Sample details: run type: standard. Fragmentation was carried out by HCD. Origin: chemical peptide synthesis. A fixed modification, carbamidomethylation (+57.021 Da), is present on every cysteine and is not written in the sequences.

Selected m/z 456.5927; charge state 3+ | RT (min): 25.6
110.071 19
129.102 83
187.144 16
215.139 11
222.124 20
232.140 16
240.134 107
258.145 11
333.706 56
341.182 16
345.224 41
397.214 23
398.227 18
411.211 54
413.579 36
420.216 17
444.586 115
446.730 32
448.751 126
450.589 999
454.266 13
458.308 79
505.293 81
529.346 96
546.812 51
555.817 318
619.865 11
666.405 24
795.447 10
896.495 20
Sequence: EKTLTEHALLGR - 0.99
Mods: none
Chemical formula: C59H102N18O19
Mass error: -0.4 ppm
Bond coverage: 10 of 11
Precursor neutral mass: 1366.756 Da
Residues the ladder does not order: G11-R12
Annotated peaks: 110.071 [H immonium], 187.144 [internal TL-CO], 215.139 [internal TL], 232.140 [y2], 240.134 [b2-H2O], 258.145 [b2], 333.706 [y6++], 341.182 [b3-H2O], 345.224 [y3], 398.227 [y7++], 411.211 [b7-H2O++], 413.579 [y11+++], 420.216 [b7++], 446.730 [b8-H2O++], 448.751 [y8++], 450.589 [p-H2O+++], 454.266 [b4-H2O], 458.308 [y4], 505.293 [y9++], 529.346 [y5], 546.812 [y10-H2O++], 555.817 [y10++], 619.865 [y11++], 666.405 [y6], 795.447 [y7], 896.495 [y8]